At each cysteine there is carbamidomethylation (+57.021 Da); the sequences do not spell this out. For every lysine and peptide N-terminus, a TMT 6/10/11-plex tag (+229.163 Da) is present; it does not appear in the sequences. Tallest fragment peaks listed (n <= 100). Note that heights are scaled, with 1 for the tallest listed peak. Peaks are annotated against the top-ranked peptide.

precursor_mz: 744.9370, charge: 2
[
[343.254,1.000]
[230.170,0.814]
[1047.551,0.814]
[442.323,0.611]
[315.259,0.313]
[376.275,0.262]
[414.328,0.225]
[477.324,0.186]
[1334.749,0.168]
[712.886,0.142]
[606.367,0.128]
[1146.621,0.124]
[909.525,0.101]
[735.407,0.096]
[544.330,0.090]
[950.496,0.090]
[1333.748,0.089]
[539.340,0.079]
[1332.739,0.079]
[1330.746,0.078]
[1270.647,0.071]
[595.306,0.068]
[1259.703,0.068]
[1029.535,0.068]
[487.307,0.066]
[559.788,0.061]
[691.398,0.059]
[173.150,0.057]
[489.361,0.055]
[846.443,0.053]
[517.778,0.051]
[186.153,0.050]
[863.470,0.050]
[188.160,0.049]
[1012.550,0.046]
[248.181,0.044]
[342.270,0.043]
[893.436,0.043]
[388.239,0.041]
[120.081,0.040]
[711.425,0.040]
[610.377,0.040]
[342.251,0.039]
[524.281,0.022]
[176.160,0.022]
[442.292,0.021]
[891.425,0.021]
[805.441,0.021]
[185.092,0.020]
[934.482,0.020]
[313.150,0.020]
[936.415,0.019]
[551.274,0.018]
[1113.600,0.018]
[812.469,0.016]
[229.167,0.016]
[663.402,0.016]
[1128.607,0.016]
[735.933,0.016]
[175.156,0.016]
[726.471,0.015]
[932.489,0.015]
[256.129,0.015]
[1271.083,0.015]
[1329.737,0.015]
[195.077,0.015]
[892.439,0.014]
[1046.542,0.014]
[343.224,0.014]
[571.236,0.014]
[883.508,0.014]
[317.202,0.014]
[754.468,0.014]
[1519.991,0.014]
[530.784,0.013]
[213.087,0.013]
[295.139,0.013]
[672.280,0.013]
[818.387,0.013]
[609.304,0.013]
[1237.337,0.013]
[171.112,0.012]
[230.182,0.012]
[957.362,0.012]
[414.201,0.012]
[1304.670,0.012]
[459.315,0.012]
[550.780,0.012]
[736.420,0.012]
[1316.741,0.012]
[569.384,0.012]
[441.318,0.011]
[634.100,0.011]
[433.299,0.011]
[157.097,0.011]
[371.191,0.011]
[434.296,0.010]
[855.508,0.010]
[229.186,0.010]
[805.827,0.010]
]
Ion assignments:
  376.275 y1 +K
  477.324 y2 +T
  606.367 y3 +E
  735.407 y4 +E
  863.470 y5 +Q
  950.496 y6 +S
  1047.551 y7 +P
  524.281 y7^2
  1146.621 y8 +V
  343.254 b1 +L
  442.323 b2 +V
  754.468 b5 +PSQ
  883.508 b6 +E
  1012.550 b7 +E
  1113.600 b8 +T
  459.315 y2-H2O
  846.443 y5-NH3
  932.489 y6-H2O
  1029.535 y7-H2O
  1128.607 y8-H2O
  315.259 a1
  414.328 a2
  726.471 a5
  855.508 a6
  735.933 p-H2O^2
  736.420 p-NH3^2
  157.097 internal PS-CO
  185.092 internal PS
  295.139 internal PSQ-H2O
  313.150 internal PSQ
  571.236 internal PSQEE
  672.280 internal PSQEET
  230.170 intact tag
Peptide call: LVPSQEETK
Match probability: 99%
Modifications: only the fixed ones | Elemental formula: C60[13C]8H115N13[15N]2O21 | Calculated monoisotopic mass: 1487.8601 Da | Mass error: -0.4 ppm | Explained intensity: 68% | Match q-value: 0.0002 | Source protein: Nuclear autoantigenic sperm protein (NASP, P49321) | Residues: 418-426 | Protein's organism: Homo sapiens | Residues the ladder does not order: none

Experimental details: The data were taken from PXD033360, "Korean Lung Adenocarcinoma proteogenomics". Origin (species): Homo sapiens. Recorded for this sample: material: lung tissue; clinical group: never-smoker lung adenocarcinoma without EGFR or ALK alteration; extract: tryptic peptides, high-pH reversed-phase fraction, global proteome; fraction: 17. The digest was prepared with trypsin. Run on Q Exactive, fragmented with HCD.